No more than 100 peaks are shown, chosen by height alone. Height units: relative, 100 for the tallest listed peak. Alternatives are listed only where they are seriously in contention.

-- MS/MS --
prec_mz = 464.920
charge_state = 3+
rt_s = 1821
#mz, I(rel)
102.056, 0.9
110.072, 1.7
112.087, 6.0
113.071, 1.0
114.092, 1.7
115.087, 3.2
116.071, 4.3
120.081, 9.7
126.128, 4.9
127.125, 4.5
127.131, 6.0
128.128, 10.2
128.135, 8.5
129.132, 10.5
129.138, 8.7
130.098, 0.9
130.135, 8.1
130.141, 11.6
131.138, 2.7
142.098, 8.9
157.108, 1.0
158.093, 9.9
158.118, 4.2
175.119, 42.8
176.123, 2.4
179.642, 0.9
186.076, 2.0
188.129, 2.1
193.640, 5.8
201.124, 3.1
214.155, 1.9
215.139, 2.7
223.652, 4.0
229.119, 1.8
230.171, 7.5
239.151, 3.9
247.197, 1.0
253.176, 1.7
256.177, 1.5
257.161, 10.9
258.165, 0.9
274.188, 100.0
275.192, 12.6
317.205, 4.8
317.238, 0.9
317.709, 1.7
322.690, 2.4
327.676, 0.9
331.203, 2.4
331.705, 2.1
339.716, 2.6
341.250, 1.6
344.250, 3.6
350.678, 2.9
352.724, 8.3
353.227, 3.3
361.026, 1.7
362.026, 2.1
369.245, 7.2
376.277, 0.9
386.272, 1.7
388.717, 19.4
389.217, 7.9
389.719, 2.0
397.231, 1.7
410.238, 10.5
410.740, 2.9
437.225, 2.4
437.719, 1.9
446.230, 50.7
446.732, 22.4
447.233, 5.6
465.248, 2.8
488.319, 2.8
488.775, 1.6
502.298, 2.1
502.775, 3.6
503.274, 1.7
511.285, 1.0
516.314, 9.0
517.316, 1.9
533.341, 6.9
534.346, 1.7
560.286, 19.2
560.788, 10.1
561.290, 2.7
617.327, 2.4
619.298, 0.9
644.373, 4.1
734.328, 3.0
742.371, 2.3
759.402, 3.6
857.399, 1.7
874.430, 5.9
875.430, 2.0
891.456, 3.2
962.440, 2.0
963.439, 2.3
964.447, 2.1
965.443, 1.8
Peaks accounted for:
175.119: y1 +R
274.188: y2 +V
502.298: y4 +LD
617.327: y5 +D
386.272: b1 +(+229.16)-R
193.640: b1²⁺
533.341: b2 +F
331.203: b3²⁺ +Q
388.717: b4²⁺ +D
891.456: b5 +D
446.230: b5²⁺
502.775: b6²⁺ +L
560.286: b7²⁺ +D
157.108: y1-H2O
158.093: y1-NH3
256.177: y2-H2O
257.161: y2-NH3
516.314: b2-NH3
644.373: b3-NH3
322.690: b3-NH3²⁺
759.402: b4-NH3
874.430: b5-NH3
437.225: b5-H2O²⁺
437.719: b5-NH3²⁺
201.124: int(DL-CO)
229.119: int(DL)
112.087: immonium R-NH3
120.081: immonium F
230.171: whole tag
126.128: reporter
127.125: reporter
127.131: reporter
128.128: reporter
128.135: reporter
129.132: reporter
129.138: reporter
130.135: reporter
130.141: reporter
131.138: reporter
176.123: y1 iso1
258.165: y2-NH3 iso1
275.192: y2 iso1
389.217: b4²⁺ iso1
389.719: b4²⁺ iso2
446.732: b5²⁺ iso1
447.233: b5²⁺ iso2
503.274: b6²⁺ iso1
517.316: b2-NH3 iso1
534.346: b2 iso1
560.788: b7²⁺ iso1
561.290: b7²⁺ iso2
875.430: b5-NH3 iso1
Best match: (+229.16)-RFQDDLDVR
Confidence: 0.99
PTMs: a TMT 6/10/11-plex tag on the N-terminus; Protein match: Ras GTPase-activating protein 3 (Rasa3, Q60790); Position in protein: 466-474; Protein's organism: Mus musculus; Neutral mass: 1391.738 Da; Residues the ladder does not order: none

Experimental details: The sample was taken from Mus musculus. Sample conditions: strain: C57BL/6 background; material: tibialis anterior muscle; health: mixed: healthy and Duchenne muscular dystrophy models; multiplexed genotypes: wild type, mdx, mdx52 (3 mice each); fraction: IEF fraction 43. Cleaved with trypsin. The instrument in this experiment was Q Exactive; ions were fragmented by HCD.